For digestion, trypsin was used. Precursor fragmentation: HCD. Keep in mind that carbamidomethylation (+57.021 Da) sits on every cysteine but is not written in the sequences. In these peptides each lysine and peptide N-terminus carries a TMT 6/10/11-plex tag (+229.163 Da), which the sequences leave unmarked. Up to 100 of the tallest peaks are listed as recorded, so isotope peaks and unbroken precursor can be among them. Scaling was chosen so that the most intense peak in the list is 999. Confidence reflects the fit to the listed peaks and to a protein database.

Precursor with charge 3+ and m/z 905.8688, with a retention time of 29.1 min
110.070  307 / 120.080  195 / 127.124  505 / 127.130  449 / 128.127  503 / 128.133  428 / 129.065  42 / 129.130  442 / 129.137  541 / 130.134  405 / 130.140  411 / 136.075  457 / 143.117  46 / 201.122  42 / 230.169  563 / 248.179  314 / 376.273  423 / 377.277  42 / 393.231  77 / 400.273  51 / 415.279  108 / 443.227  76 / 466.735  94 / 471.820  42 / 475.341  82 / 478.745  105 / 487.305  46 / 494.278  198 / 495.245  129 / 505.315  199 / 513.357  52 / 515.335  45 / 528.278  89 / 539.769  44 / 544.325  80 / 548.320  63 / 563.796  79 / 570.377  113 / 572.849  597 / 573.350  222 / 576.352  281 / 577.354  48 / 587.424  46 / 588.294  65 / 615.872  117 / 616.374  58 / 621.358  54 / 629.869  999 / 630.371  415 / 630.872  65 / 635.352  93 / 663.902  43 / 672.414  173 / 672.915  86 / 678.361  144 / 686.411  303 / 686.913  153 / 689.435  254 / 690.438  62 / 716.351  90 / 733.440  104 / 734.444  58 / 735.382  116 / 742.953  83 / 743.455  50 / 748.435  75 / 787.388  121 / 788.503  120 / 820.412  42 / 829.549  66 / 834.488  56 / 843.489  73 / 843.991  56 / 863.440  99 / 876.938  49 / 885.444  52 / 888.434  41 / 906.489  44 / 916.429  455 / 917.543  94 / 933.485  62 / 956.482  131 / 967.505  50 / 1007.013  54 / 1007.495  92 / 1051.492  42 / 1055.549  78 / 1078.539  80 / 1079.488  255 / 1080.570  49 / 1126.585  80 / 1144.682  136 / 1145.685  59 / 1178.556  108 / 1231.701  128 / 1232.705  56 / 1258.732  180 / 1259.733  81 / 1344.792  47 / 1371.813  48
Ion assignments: 376.273: y1; 505.315: y2; 576.352: y3; 689.435: y4; 788.503: y5; 917.543: y6; 544.325: y8^2; 1231.701: y10; 1344.792: y11; 587.424: b1; 829.549: b3; 415.279: b3^2; 471.820: b4^2; 515.335: b5^2; 1144.682: b6; 572.849: b6^2; 1258.732: b7; 629.869: b7^2; 1371.813: b8; 686.411: b8^2; 742.953: b9^2; 843.489: b12^2; 487.305: y2-H2O; 672.414: y4-NH3; 621.358: b7-NH3^2; 834.488: b12-H2O^2; 201.122: LS internal; 230.169: whole tag; 127.124: tag reporter; 127.130: tag reporter; 128.127: tag reporter; 128.133: tag reporter; 129.130: tag reporter; 129.137: tag reporter; 130.134: tag reporter; 130.140: tag reporter; 377.277: y1 isotope; 573.350: b6^2 isotope; 577.354: y3 isotope; 630.371: b7^2 isotope; 630.872: b7^2 2nd isotope; 686.913: b8^2 isotope; 690.438: y4 isotope; 743.455: b9^2 isotope; 843.991: b12^2 isotope; 1145.685: b6 isotope; 1232.705: y10 isotope; 1259.733: b7 isotope
Ranked matches:
1. KLELSDNIISGGLEVLAEK 0.95
Molecular formula: C113[13C]12H214N25[15N]3O37
Calculated monoisotopic mass: 2714.6038 Da
Precursor mass error: -7.1 ppm
Explained intensity: 65%
Bonds covered: 16 of 18
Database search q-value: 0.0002
Precursor neutral mass: 2714.585 Da
Order not fixed by the main ion series: L2-E3, S10-G11